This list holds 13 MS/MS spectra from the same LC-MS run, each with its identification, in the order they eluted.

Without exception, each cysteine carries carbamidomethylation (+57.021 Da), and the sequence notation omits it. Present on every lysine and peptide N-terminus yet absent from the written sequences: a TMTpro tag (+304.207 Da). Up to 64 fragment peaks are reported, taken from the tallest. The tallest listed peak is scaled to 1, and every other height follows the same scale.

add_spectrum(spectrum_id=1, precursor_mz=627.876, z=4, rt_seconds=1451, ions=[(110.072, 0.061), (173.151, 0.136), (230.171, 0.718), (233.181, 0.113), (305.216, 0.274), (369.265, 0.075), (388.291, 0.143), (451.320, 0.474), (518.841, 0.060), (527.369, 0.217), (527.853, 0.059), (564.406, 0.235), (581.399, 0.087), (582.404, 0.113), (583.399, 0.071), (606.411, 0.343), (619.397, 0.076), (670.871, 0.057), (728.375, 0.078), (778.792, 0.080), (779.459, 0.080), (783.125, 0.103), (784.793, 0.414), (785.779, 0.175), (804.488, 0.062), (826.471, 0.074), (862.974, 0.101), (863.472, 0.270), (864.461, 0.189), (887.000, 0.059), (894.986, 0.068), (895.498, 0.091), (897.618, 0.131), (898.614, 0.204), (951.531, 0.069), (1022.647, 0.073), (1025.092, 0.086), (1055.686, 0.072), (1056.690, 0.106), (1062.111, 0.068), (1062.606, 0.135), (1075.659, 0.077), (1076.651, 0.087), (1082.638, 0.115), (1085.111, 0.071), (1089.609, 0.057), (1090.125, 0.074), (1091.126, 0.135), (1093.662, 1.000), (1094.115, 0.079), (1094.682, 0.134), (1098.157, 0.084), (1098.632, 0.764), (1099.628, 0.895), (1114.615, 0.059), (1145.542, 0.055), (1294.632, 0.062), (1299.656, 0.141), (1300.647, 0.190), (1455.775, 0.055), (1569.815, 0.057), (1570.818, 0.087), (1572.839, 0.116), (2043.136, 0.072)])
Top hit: KSEEEEDGKLK [high]
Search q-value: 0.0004; Protein match: DNA topoisomerase 1 (Top1, Q04750); Taxon: Mus musculus; Observed mass: 2507.475 Da
Peaks accounted for: 305.22 -> intact tag, 369.27 -> b(1)^2, 451.32 -> y(1), 527.37 -> y(4)^2, 564.41 -> y(2), 670.87 -> b(6)^2, 728.38 -> b(7)^2, 1082.64 -> b(4)

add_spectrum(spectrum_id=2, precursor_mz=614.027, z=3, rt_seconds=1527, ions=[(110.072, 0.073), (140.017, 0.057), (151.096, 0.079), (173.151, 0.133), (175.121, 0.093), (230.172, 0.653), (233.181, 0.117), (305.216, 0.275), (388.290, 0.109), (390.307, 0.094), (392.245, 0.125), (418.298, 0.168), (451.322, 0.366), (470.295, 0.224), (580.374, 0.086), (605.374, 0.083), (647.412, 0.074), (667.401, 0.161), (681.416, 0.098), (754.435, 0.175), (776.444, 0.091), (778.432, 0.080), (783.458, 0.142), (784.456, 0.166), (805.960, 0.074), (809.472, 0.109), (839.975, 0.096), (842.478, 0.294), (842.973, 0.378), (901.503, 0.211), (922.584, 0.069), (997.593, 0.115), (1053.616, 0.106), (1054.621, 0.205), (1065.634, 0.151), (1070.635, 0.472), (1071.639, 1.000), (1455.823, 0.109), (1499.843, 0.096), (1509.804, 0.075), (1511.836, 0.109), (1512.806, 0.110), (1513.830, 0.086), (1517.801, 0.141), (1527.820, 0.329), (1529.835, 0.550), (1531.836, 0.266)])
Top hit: SKDFSSEK [very high]
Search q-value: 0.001; Protein match: Monocarboxylate transporter 1 (Slc16a1, P53986); Taxon: Mus musculus; Observed mass: 1839.059 Da
Peaks accounted for: 305.22 -> intact tag, 392.25 -> b(1), 451.32 -> y(1), 470.30 -> b(3)^2, 580.37 -> y(2), 667.40 -> y(3), 754.44 -> y(4), 901.50 -> y(5)

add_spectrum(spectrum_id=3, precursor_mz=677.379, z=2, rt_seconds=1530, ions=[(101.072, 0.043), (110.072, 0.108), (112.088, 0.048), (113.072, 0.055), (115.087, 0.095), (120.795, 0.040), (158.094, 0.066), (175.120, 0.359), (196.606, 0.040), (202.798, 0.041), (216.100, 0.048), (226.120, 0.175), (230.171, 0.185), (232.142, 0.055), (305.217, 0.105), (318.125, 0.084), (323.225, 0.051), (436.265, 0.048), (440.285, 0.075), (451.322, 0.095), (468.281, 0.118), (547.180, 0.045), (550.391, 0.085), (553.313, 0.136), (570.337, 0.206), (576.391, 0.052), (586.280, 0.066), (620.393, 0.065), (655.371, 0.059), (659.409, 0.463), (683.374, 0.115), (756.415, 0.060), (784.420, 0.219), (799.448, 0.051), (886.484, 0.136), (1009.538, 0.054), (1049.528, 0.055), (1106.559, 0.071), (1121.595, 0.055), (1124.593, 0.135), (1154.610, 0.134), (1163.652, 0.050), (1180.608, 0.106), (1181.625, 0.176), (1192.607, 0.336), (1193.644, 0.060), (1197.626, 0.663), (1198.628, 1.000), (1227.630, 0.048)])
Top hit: YSQTPQIGR [very high]
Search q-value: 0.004; Protein match: Protein TANC2 (Tanc2, A2A690); Taxon: Mus musculus; Observed mass: 1352.743 Da
Peaks accounted for: 101.07 -> imm. Q, 112.09 -> imm. R-NH3, 158.09 -> y(1)-NH3, 175.12 -> y(1), 232.14 -> y(2), 305.22 -> intact tag, 440.29 -> a(1), 468.28 -> b(1), 553.31 -> y(5)-NH3, 570.34 -> y(5), 683.37 -> b(3), 784.42 -> b(4), 799.45 -> y(7), 886.48 -> y(8), 1009.54 -> b(6)

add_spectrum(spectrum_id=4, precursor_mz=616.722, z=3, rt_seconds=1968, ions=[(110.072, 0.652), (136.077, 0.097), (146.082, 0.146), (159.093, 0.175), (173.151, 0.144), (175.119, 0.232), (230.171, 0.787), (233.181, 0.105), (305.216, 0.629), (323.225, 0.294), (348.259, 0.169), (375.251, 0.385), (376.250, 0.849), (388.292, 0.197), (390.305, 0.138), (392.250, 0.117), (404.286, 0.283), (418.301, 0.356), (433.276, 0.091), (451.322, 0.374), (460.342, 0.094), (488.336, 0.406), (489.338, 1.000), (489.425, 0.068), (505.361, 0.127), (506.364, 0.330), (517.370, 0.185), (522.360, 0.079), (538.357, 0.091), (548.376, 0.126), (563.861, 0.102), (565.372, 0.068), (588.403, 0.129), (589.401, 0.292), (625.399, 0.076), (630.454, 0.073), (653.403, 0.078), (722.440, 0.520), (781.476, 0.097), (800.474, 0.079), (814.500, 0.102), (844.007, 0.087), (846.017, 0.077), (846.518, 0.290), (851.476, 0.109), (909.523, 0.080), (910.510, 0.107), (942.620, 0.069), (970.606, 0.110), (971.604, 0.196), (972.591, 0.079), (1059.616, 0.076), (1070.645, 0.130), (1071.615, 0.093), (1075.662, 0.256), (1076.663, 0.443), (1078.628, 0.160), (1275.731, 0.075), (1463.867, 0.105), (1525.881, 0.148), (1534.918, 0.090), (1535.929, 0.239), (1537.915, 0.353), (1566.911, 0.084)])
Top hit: LFKEPSSK [high]
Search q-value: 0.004; Protein match: Calmodulin-regulated spectrin-associated protein 1 (Camsap1, A2AHC3); Taxon: Mus musculus; Observed mass: 1847.144 Da
Peaks accounted for: 305.22 -> intact tag, 390.31 -> a(1), 418.30 -> b(1), 451.32 -> y(1), 538.36 -> y(2), 563.86 -> b(4)^2, 565.37 -> b(2), 722.44 -> y(4), 851.48 -> y(5)

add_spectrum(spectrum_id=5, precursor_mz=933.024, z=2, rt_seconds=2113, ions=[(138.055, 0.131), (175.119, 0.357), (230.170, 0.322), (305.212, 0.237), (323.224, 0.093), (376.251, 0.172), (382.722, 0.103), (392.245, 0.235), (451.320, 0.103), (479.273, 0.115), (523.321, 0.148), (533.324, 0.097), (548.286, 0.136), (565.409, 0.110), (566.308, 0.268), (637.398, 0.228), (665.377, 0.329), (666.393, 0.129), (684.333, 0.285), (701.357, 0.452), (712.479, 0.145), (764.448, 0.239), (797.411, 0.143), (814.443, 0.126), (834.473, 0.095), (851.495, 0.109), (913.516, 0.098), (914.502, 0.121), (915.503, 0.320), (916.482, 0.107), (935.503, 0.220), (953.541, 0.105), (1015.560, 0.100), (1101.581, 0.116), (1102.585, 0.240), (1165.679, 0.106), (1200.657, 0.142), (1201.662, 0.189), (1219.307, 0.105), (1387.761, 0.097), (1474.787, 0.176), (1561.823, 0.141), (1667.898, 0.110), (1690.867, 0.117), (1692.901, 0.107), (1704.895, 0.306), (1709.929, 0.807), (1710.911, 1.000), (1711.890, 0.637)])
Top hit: SSSVVSTVLPGPSSTR [very high]
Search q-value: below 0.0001; Protein match: SEC24 homolog B, COPII coat complex component (Sec24b, Q80ZX0); Taxon: Mus musculus; Observed mass: 1864.033 Da
Peaks accounted for: 175.12 -> y(1), 305.21 -> intact tag, 392.25 -> b(1), 479.27 -> b(2), 566.31 -> b(3), 665.38 -> b(4), 684.33 -> y(7)-NH3, 701.36 -> y(7), 764.45 -> b(5), 797.41 -> y(8)-NH3, 814.44 -> y(8), 913.52 -> y(9), 1101.58 -> y(11), 1200.66 -> y(12), 1201.66 -> y(12)+i

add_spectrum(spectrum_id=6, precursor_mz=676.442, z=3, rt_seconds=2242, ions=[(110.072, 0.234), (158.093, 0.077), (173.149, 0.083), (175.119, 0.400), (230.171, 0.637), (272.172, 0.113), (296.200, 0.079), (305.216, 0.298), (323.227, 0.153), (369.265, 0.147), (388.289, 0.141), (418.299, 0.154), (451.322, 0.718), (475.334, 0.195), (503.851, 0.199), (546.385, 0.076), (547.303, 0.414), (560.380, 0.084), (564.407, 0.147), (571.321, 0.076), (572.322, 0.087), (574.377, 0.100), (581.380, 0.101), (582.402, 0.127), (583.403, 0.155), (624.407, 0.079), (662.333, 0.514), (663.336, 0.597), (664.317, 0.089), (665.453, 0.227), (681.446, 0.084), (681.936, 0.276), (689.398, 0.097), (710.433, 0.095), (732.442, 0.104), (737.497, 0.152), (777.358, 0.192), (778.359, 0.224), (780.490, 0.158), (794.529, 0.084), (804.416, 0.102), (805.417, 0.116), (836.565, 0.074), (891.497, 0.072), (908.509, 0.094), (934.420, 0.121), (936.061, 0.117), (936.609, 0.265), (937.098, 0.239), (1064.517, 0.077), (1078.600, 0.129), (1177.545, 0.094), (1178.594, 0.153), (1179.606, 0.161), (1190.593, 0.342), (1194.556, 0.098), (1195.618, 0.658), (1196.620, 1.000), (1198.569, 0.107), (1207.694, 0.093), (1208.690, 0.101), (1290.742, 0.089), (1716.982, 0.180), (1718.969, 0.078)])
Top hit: KVLGLQDTIK [very high]
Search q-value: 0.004; Protein match: Paralemmin-1 (Palm, Q9Z0P4); Taxon: Mus musculus; Observed mass: 2026.304 Da
Peaks accounted for: 305.22 -> intact tag, 369.27 -> b(1)^2, 451.32 -> y(1), 475.33 -> b(3)^2, 503.85 -> b(4)^2, 564.41 -> y(2), 665.45 -> y(3), 681.94 -> b(7)^2, 780.49 -> y(4)

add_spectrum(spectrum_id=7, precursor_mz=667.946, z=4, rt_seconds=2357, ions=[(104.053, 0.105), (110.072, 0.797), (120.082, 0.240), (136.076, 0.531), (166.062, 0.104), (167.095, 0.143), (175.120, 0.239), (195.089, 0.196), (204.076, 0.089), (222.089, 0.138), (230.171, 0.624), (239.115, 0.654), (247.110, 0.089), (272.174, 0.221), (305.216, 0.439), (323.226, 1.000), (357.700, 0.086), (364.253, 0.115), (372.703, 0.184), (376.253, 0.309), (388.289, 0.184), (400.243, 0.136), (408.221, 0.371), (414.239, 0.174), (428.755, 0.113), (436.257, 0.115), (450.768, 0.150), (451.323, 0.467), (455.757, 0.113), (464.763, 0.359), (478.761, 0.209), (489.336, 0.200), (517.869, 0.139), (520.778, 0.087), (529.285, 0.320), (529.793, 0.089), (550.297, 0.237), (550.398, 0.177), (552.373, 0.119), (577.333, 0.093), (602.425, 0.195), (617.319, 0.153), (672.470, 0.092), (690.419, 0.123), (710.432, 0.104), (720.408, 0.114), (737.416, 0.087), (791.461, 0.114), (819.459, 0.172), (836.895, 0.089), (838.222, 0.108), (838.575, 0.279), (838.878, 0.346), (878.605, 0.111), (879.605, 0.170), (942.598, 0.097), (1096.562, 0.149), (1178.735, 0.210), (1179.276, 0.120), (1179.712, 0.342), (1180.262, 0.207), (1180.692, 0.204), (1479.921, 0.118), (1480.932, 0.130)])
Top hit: AIIKPVIIDKDVK [high]
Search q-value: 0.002; Observed mass: 2667.755 Da
Peaks accounted for: 305.22 -> intact tag, 376.25 -> b(1), 451.32 -> y(1), 489.34 -> b(2), 517.87 -> b(4)^2, 550.40 -> y(2), 602.43 -> b(3), 672.47 -> b(7)^2

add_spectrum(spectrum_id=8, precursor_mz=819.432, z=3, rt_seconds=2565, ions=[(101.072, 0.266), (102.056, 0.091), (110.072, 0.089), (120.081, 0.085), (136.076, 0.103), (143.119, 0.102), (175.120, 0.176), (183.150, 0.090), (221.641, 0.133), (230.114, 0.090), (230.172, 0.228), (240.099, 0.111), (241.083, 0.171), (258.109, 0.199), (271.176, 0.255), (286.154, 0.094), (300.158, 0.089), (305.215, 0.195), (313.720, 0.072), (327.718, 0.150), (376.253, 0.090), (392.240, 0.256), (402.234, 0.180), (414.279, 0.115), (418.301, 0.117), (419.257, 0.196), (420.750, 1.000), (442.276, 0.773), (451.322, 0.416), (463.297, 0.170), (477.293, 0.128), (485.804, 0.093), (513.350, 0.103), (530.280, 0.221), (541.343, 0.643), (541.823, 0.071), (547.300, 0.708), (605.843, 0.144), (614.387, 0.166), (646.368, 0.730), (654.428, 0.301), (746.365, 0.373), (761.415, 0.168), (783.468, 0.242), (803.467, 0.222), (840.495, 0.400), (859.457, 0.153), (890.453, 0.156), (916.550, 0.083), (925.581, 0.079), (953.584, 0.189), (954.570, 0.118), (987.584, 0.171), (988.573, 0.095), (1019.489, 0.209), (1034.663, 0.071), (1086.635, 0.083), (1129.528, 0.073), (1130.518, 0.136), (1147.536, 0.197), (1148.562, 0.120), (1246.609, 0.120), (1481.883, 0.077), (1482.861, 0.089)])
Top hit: HVLEGLQEVQEEDVPFQR [very high]
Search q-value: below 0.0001; Protein match: NFX1-type zinc finger-containing protein 1 (Znfx1, Q8R151); Taxon: Mus musculus; Observed mass: 2455.274 Da
Peaks accounted for: 101.07 -> imm. Q, 102.06 -> imm. E, 110.07 -> imm. H, 120.08 -> imm. F, 175.12 -> y(1), 221.64 -> b(1)^2, 230.11 -> int(QE-CO), 240.10 -> int(QE-H2O), 258.11 -> int(QE), 271.18 -> b(2)^2, 286.15 -> y(2)-NH3, 300.16 -> int(LEG), 305.22 -> intact tag, 327.72 -> b(3)^2, 392.24 -> b(4)^2, 414.28 -> a(1), 420.75 -> b(5)^2, 442.28 -> b(1), 477.29 -> b(6)^2, 513.35 -> a(2), 530.28 -> y(4)-NH3, 541.34 -> b(2), 547.30 -> y(4), 605.84 -> b(8)^2, 646.37 -> y(5), 654.43 -> b(3), 783.47 -> b(4), 840.50 -> b(5), 890.45 -> y(7), 925.58 -> a(6), 953.58 -> b(6), 1019.49 -> y(8), 1129.53 -> y(9)-H2O, 1130.52 -> y(9)-NH3, 1147.54 -> y(9), 1246.61 -> y(10)

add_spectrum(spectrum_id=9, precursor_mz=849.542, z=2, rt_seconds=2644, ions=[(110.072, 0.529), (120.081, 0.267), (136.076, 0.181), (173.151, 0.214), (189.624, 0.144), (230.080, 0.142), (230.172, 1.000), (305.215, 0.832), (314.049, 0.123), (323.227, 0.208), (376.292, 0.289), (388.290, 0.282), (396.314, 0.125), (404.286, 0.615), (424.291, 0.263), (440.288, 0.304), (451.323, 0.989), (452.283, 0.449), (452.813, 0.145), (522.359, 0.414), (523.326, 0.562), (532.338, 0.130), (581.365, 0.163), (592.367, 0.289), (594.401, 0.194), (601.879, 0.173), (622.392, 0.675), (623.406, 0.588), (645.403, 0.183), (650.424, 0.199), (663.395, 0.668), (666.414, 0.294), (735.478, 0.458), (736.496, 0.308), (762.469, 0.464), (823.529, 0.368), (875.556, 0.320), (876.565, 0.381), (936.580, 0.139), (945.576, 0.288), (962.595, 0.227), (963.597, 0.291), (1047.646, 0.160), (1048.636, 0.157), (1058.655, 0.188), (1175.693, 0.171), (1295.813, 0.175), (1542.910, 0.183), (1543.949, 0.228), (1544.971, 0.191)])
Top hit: VSTAVLSITAK [very high]
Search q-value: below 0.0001; Protein match: 26S proteasome non-ATPase regulatory subunit 1 (Psmd1, Q3TXS7); Taxon: Mus musculus; Observed mass: 1697.069 Da
Peaks accounted for: 305.22 -> intact tag, 376.29 -> a(1), 404.29 -> b(1), 451.32 -> y(1), 522.36 -> y(2), 592.37 -> b(3), 623.41 -> y(3), 645.40 -> b(4)-H2O, 663.40 -> b(4), 736.50 -> y(4), 762.47 -> b(5), 823.53 -> y(5), 875.56 -> b(6), 962.60 -> b(7)

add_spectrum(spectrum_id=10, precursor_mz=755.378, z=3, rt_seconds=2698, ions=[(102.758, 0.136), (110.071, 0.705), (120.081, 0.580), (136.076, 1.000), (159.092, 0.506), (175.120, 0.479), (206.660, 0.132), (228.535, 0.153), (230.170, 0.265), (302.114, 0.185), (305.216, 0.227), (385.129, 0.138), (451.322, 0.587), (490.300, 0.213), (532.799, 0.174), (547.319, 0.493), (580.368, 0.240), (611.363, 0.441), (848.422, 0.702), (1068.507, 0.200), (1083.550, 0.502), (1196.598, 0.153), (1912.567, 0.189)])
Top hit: GQGWDYGIGGGWDHISVR [high]
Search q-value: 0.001; Protein match: Tectonin beta-propeller repeat-containing protein 1 (Tecpr1, Q80VP0); Taxon: Mus musculus; Observed mass: 2263.112 Da
Peaks accounted for: 110.07 -> imm. H, 136.08 -> imm. Y, 159.09 -> imm. W, 175.12 -> y(1), 302.11 -> int(WD), 305.22 -> intact tag, 490.30 -> b(2), 547.32 -> b(3), 611.36 -> y(5), 848.42 -> b(5), 1068.51 -> b(7), 1083.55 -> y(10)

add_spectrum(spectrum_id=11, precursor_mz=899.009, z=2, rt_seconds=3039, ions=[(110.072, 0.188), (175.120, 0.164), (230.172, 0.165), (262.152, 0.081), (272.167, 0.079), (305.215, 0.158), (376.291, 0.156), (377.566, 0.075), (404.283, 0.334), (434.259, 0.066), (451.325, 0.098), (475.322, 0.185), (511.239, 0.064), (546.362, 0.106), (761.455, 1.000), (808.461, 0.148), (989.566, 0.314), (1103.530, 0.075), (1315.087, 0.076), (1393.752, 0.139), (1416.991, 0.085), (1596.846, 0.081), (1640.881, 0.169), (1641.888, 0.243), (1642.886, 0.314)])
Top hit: VAAFDLDGTLITTR [high]
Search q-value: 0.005; Protein match: Bifunctional polynucleotide phosphatase/kinase (Pnkp, Q9JLV6); Taxon: Mus musculus; Observed mass: 1796.003 Da
Peaks accounted for: 175.12 -> y(1), 305.22 -> intact tag, 376.29 -> a(1), 404.28 -> b(1), 475.32 -> b(2), 546.36 -> b(3), 761.46 -> y(7), 808.46 -> b(5), 989.57 -> y(9), 1393.75 -> y(13)

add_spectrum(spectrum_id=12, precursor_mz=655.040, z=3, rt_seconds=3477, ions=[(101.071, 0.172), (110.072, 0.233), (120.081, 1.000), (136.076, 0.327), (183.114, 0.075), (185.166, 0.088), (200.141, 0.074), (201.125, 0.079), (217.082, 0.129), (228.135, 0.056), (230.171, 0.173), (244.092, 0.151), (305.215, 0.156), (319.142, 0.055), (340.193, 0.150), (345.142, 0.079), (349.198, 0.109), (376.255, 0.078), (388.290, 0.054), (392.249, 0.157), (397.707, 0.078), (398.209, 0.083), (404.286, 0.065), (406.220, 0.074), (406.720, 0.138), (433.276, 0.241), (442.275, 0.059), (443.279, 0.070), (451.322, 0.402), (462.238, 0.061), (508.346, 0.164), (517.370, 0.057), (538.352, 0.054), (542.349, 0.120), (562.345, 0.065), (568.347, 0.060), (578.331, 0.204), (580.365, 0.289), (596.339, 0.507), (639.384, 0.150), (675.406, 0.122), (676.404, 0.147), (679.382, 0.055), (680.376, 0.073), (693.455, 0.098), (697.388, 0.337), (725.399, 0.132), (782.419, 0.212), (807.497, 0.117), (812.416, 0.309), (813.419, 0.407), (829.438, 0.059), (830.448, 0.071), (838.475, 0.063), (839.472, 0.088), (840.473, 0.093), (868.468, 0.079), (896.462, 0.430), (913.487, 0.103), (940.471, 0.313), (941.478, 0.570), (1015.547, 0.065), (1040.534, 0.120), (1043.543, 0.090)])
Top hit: SWFGNFINLEK [very high]
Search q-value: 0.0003; Protein match: Serine/threonine-protein kinase BRSK2 (Brsk2, Q69Z98); Taxon: Mus musculus; Observed mass: 1962.098 Da
Peaks accounted for: 120.08 -> imm. F, 305.22 -> intact tag, 319.14 -> int(FGN), 392.25 -> b(1), 451.32 -> y(1), 578.33 -> b(2), 580.37 -> y(2), 693.46 -> y(3), 725.40 -> b(3), 782.42 -> b(4), 807.50 -> y(4), 868.47 -> a(5), 896.46 -> b(5), 1043.54 -> b(6)

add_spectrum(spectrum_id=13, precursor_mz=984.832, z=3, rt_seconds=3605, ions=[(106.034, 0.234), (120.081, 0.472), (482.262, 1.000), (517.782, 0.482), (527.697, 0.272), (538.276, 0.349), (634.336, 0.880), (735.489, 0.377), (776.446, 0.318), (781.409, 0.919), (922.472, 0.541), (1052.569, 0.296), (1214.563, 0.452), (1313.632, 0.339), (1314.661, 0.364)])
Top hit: DVDFVTALCSQVVYEGLVDDTFR [high]
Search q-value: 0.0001; Protein match: Vacuolar protein sorting-associated protein 33B (Vps33b, P59016); Taxon: Mus musculus; Observed mass: 2951.474 Da
Peaks accounted for: 120.08 -> imm. F, 634.34 -> b(3), 781.41 -> b(4), 922.47 -> y(8), 1052.57 -> b(7), 1214.56 -> y(10), 1313.63 -> y(11)

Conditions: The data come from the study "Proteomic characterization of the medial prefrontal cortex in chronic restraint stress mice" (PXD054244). The specimen is from Mus musculus. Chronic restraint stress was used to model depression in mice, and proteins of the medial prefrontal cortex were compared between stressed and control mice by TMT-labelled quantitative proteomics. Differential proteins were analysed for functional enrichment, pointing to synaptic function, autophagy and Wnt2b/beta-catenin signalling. Recorded for this sample: material: medial prefrontal cortex. The peptides come from proteins digested with trypsin. The instrument used was Orbitrap Fusion Lumos.